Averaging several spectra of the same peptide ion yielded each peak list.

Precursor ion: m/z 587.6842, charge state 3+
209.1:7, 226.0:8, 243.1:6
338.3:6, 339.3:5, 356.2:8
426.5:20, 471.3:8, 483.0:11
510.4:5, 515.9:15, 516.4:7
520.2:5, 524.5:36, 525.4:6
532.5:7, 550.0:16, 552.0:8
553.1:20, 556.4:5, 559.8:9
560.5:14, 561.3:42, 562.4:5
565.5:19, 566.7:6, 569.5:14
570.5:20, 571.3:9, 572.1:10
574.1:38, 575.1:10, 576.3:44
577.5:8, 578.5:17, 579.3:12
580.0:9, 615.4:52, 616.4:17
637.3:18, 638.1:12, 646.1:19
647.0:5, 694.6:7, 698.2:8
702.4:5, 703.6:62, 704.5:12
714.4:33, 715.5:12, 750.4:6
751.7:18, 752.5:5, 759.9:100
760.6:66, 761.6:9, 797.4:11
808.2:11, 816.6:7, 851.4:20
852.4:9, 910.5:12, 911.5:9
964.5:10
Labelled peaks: b2-NH3 226.0 | b3-H2O 338.3 | y8^2 426.5 | b4 471.3 | y9^2 483.0 | b9^2 524.5 | y10^2 532.5 | y15^3 550.0 | b10^2 574.1 | y6 615.4 | y6 M+1 616.4 | y12^2 646.1 | b6 698.2 | y13^2 703.6 | y7 714.4 | y7 M+1 715.5 | b14^2 or y14-NH3^2 751.7 | y14^2 759.9 | b7 797.4 | b15^2 808.2 | y8 851.4 | y8 M+1 852.4 | b8 910.5 | b8 M+1 911.5 | y9 964.5
Plausible peptides:
  NKLDQVVIHVGALNLK (99%)
Modifications: none | Molecular formula: C79H137N23O22 | Monoisotopic mass: 1760.0309 Da | Cleavages seen: 10 of 15

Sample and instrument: Organism of origin: Rattus norvegicus. Fragmentation technique: CID. Fragment tolerance: 0.5 m/z.